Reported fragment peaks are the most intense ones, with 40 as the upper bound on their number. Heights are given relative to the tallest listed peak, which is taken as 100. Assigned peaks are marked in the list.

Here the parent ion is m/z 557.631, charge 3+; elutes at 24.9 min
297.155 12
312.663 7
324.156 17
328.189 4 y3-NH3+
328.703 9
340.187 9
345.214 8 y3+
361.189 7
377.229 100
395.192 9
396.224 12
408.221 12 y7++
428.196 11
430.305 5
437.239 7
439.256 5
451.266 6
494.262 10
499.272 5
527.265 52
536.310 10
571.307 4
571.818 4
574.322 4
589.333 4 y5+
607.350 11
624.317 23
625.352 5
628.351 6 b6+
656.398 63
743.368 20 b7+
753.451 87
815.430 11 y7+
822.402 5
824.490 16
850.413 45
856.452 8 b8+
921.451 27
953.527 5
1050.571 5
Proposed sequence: GTLRAEDIPEMIPTK, 90%
Elemental formula: C72H123N19O24S
Matched intensity: 11%
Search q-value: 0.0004
Protein's organism: Myxococcus xanthus
Neutral mass: 1669.871 Da

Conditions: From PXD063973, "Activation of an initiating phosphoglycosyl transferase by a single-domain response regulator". The sample was obtained from Myxococcus xanthus DK 1622. Cleaved with trypsin. Instrument and fragmentation method: Orbitrap Exploris 480, HCD.